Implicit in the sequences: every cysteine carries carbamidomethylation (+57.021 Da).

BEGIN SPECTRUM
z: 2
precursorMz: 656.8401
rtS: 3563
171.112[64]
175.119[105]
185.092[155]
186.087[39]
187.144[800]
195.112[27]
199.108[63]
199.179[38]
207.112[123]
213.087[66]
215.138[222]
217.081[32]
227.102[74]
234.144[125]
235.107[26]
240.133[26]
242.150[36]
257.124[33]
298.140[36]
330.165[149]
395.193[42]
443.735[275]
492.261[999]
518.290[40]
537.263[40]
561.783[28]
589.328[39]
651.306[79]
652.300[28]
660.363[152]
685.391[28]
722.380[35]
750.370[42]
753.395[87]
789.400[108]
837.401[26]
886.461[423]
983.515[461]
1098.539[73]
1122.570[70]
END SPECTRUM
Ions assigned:
  234.144 y2
  518.290 y5
  589.328 y6
  660.363 y7
  789.400 y8
  886.461 y9
  443.735 y9²⁺
  983.515 y10
  492.261 y10²⁺
  1098.539 y11
  215.138 b2
  330.165 b3
  187.144 a2
  185.092 int DP-CO
  186.087 int AN
  195.112 int PP
  199.108 int PE-CO
  213.087 int DP
  227.102 int PE
  257.124 int AAN
  298.140 int PEA
  395.193 int PPEA
  537.263 int PPEAAA
Putative peptide: TLDPPEAAANVSK
Confidence: almost certain
Modified residues: none | Chemical formula: C56H93N15O21 | Precursor mass error: -1.1 ppm | Intensity explained: 84% | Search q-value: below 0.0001 | Protein: Orc1-like AAA ATPase domain-containing protein (SPOA0203, Q5LL26) | Residues: 270-282 | Precursor neutral mass: 1311.666 Da

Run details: Species listed for the study: Alteromonas macleodii and Ruegeria pomeroyi DSS-3. Conditions of this sample: strain: DSS-3; material: cells; medium: acetate. For digestion, trypsin was used. Instrument | Orbitrap Fusion.